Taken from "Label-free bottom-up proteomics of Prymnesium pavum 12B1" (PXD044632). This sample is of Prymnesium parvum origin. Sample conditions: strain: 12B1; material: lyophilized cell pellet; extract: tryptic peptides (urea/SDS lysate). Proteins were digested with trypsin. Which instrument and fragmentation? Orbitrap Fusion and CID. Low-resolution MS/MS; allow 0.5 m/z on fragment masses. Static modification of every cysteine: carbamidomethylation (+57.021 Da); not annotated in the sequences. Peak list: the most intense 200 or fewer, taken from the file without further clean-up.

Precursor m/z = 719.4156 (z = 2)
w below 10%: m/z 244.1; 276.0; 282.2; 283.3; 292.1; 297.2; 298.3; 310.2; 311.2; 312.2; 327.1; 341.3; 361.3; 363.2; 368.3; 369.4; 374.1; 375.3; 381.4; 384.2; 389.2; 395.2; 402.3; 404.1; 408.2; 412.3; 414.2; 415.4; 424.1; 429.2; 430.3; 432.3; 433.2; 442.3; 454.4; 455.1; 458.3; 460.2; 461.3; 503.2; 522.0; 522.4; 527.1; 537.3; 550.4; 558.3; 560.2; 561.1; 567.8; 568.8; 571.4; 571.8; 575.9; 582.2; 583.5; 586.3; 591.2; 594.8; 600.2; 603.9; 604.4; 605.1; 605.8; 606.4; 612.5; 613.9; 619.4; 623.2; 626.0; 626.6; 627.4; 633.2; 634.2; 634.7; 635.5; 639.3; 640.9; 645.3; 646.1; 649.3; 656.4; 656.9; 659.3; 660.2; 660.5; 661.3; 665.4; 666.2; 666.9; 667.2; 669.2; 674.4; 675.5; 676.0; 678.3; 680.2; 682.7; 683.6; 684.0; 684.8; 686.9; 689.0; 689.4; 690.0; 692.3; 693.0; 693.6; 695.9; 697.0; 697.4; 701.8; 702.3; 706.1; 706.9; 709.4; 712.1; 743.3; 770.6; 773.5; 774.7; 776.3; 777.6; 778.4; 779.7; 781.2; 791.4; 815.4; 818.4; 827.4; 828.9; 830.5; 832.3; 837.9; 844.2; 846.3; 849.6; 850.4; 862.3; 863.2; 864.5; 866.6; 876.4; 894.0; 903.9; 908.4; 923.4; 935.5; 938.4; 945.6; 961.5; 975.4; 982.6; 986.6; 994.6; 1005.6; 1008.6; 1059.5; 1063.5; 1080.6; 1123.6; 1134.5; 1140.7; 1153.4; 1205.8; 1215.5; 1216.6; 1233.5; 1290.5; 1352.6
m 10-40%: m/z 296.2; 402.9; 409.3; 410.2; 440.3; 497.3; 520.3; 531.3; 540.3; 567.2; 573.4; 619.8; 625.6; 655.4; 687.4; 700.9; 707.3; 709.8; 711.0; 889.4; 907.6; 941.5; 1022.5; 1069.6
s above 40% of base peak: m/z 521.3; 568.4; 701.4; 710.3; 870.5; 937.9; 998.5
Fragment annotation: {"531.3": "y5", "870.5": "y8 +PLE", "941.5": "y9 +A", "998.5": "y10 +G", "1069.6": "y11 +A", "1140.7": "y12 +A", "440.3": "b5", "497.3": "b6 +G", "568.4": "b7 +A", "665.4": "b8 +P", "907.6": "b10 +LE", "889.4": "b10-18", "986.6": "b11-18", "341.3": "a4", "412.3": "a5", "710.3": "precursor-18^2+", "908.4": "b10 13C"}
Leading candidate: ALIAAGAPLEPVTSK
Probability: 0.99
Mods: none | Explained intensity: 25% | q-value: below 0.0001 | Protein's organism: Prymnesium parvum | Measured neutral mass: 1436.817 Da | Order not shown by the fragments: A1-I3, L9-E10, P11-K15